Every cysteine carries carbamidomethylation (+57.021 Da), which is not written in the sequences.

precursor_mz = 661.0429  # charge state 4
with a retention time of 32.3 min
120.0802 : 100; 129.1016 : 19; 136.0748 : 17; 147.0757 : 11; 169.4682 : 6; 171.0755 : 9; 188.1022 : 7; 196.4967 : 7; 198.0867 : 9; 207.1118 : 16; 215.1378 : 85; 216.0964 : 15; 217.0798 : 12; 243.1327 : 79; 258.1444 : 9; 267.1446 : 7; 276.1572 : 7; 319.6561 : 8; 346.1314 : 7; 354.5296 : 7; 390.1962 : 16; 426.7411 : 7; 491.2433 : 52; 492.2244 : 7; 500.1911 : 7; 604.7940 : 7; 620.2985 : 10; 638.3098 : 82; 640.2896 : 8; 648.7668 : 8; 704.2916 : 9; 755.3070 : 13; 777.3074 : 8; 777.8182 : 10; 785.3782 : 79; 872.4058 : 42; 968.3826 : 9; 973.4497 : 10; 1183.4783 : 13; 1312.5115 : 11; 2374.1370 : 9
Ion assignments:
120.0802  immonium F
129.1016  y1-H2O+
136.0748  immonium Y
188.1022  internal QS-CO
198.0867  internal QS-H2O
215.1378  a2+
216.0964  internal QS
217.0798  internal ES
243.1327  b2+
258.1444  y2-H2O+
276.1572  y2+
319.6561  y5++
390.1962  y3+
491.2433  y4+
620.2985  y5-H2O+
638.3098  y5+
704.2916  b12-H2O++
777.8182  b13++
785.3782  y6+
872.4058  y7+
973.4497  y8+
1183.4783  b20++
Candidate: IESSYDKEEQSEENTSFFTNEK - 90%
PTMs: none
Chemical formula: C112H165N27O47
Matched intensity: 81%
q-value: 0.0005
Order not shown by the fragments: I1-E2, S3-E13, E21-K22

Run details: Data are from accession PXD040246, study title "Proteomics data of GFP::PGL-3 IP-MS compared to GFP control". The sample originates from Caenorhabditis elegans. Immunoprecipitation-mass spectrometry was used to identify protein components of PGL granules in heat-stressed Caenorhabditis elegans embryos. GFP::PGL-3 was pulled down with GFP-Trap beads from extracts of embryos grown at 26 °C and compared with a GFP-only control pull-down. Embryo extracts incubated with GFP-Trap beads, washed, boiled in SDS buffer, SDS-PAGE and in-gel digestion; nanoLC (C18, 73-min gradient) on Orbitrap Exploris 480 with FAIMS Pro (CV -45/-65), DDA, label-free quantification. Sample details: material: embryos; treatment: heat stress (26 °C); extract: GFP-Trap immunoprecipitation. The peptides come from proteins digested with trypsin. Fragmentation by HCD; spectra measured on Orbitrap Exploris 480.